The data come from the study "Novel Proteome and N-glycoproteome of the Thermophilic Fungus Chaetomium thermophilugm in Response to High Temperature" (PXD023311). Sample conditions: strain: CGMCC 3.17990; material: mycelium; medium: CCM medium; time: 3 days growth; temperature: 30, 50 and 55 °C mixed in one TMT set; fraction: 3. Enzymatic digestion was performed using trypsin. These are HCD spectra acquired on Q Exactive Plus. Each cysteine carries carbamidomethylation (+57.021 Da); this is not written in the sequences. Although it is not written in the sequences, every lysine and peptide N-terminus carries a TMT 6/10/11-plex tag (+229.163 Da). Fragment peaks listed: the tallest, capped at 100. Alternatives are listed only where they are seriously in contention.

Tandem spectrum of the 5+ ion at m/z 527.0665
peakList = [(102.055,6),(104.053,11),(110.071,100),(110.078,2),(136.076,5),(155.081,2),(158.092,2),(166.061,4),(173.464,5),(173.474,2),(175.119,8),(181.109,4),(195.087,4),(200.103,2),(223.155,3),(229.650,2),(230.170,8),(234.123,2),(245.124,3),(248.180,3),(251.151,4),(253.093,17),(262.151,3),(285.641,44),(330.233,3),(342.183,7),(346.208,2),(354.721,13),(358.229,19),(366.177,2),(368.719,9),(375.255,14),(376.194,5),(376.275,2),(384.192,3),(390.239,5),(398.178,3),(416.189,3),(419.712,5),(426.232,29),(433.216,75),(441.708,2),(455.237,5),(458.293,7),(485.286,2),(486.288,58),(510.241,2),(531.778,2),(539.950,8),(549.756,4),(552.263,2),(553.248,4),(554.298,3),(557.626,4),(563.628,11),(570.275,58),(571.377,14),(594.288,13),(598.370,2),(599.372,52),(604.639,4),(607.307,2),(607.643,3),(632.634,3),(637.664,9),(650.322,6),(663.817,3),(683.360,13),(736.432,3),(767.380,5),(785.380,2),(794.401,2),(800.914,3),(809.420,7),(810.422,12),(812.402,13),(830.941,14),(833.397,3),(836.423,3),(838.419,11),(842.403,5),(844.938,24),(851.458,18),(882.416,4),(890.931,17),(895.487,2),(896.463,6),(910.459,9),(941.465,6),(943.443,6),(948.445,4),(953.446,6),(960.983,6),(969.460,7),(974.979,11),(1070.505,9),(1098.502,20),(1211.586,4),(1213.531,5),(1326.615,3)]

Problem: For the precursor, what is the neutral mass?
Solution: 2630.296 Da, the result of (m/z minus 1.00728) times 5.

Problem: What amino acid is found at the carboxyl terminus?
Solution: It is arginine (R).

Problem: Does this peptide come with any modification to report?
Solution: No modifications to list.

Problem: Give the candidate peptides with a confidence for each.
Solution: {"QQLHDPNSRPGASAMEIHGNSR": "near certain, 99%"}

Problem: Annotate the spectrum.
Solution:
imm(H): 110.071
y4+: 433.216
y5+: 570.275
b2+: 486.288
b3+: 599.372
y5++: 285.641
b5++: 426.232
b14++: 844.938
b1+: 358.229
b5+: 851.458
internal-HD: 253.093
y17++: 890.931
a3+: 571.377
y17+++: 594.288
y6+: 683.360
y7+: 812.402
b14+++: 563.628
imm(M): 104.053
b16++: 974.979
b4++: 368.719
b15++: 910.459
whole tag: 230.170
b13+++: 539.950
y1+: 175.119
a2+: 458.293
b13++: 809.420
y6++: 342.183
b16+++: 650.322
y8+: 943.443
imm(E): 102.055
internal-PNSR: 455.237
y3+: 376.194
y16++: 842.403
y17-NH3++: 882.416
internal-HG: 195.087
y5-NH3+: 553.248
internal-LH: 251.151
y18++: 948.445
b14-NH3++: 836.423
y18+++: 632.634
y13+: 1326.615
y13++: 663.817
b15+++ iso1: 607.643
a1+: 330.233
b4+: 736.432
y2-NH3+: 245.124
internal-LH-CO: 223.155
y4-NH3+: 416.189
y2+: 262.151
y16-H2O++: 833.397
b7++: 531.778
b15+++: 607.307
internal-LHD: 366.177
internal-PG: 155.081
y5-H2O+: 552.263
y1-NH3+: 158.092
y15++: 785.380

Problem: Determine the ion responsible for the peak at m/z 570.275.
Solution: Peak m/z 570.275 -> y5+: the last 5 residues (HGNSR), charge 1+.

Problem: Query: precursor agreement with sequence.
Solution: Calc. m/z 527.0660, error +1.0 ppm.

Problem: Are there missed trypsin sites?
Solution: Count: 0.